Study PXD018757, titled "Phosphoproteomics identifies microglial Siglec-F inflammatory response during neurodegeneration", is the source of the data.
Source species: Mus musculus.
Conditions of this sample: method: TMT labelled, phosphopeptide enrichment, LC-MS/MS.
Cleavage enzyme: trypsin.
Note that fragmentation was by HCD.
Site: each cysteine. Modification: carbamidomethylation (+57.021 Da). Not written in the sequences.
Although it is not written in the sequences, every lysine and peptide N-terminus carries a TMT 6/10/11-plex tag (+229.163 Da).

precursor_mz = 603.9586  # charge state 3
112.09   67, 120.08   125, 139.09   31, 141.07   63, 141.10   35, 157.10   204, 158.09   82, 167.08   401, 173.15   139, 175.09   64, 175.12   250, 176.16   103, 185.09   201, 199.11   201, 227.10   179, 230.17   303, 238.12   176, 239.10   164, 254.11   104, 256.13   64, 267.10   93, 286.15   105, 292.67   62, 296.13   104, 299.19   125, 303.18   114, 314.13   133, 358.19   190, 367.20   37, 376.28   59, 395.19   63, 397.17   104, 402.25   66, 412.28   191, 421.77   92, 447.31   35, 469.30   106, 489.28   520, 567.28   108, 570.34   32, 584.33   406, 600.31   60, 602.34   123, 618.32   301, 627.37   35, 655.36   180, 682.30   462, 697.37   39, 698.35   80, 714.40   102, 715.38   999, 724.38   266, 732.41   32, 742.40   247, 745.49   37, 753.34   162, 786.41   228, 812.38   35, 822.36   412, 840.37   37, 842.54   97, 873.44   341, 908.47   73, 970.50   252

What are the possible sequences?
* S[+79.9663]LGDASPSAPESVGAR | 99%

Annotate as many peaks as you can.
- 715.38: y7
- 489.28: y5
- 682.30: b4
- 822.36: b6-H2O
- 584.33: b4-H3PO4
- 167.08: SP-H2O internal
- 873.44: y9
- 230.17: intact tag
- 618.32: y6
- 970.50: y10
- 175.12: y1
- 742.40: b6-H3PO4
- 786.41: y8
- 157.10: VG internal
- 199.11: PE-CO internal
- 185.09: SP internal
- 412.28: b2-H3PO4
- 358.19: y7 2+
- 655.36: b5-H3PO4
- 227.10: PE internal
- 238.12: ASP-H2O internal
- 753.34: b5
- 314.13: PES internal
- 303.18: y3
- 567.28: b3
- 469.30: b3-H3PO4
- 286.15: y3-NH3
- 397.17: b1
- 296.13: PES-H2O internal
- 158.09: y1-NH3
- 698.35: y7-NH3
- 112.09: R-NH3 immonium
- 402.25: y4
- 256.13: ASP internal
- 600.31: y6-H2O
- 697.37: y7-H2O
- 840.37: b6
- 812.38: a6

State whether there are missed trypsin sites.
It has none.

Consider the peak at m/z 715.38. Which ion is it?
The annotation at m/z 715.38 is y7, which stands for the last 7 residues (PESVGAR), charge 1+.

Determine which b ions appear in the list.
b1, b3, b4, b5 and b6.

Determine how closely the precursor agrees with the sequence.
The error is +1.7 ppm, given a calculated m/z of 603.9576.